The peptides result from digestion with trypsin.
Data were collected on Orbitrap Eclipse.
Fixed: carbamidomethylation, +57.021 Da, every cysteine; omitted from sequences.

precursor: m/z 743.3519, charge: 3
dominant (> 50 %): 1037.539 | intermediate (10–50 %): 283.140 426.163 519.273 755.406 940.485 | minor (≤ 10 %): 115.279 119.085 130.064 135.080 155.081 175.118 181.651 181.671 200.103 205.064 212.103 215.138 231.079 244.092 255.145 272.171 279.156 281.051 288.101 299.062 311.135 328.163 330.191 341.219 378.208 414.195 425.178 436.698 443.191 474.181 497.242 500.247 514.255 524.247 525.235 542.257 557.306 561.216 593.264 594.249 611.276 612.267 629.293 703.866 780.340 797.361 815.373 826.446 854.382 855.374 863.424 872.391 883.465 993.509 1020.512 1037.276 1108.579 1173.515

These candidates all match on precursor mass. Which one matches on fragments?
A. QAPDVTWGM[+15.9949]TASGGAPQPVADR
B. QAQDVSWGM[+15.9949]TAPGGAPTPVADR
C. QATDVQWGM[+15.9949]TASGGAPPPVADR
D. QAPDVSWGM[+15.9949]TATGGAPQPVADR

B, i.e. QAQDVSWGM[+15.9949]TAPGGAPTPVADR. Ion types: b and y; matched: 4 for A, 18 for B, 4 for C and 4 for D.

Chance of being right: 99%
Fragment annotation: 155.081 int(PG) | 175.118 y1 | 200.103 b2 | 205.064 int(GM[+15.9949]) | 212.103 int(PGG) | 244.092 int(QD) | 279.156 y5 2+ | 283.140 int(APGG) | 311.135 b3-NH3 | 328.163 b3 | 378.208 y7 2+ | 425.178 b4-H2O | 426.163 b4-NH3 | 443.191 b4 | 519.273 y11 2+ | 524.247 b5-H2O | 525.235 b5-NH3 | 542.257 b5 | 557.306 y5 | 611.276 b6-H2O | 612.267 b6-NH3 | 629.293 b6 | 755.406 y7 | 797.361 b7-H2O | 815.373 b7 | 826.446 y8 | 854.382 b8-H2O | 855.374 b8-NH3 | 872.391 b8 | 883.465 y9 | 940.485 y10 | 1020.512 y11-NH3 | 1037.539 y11 | 1108.579 y12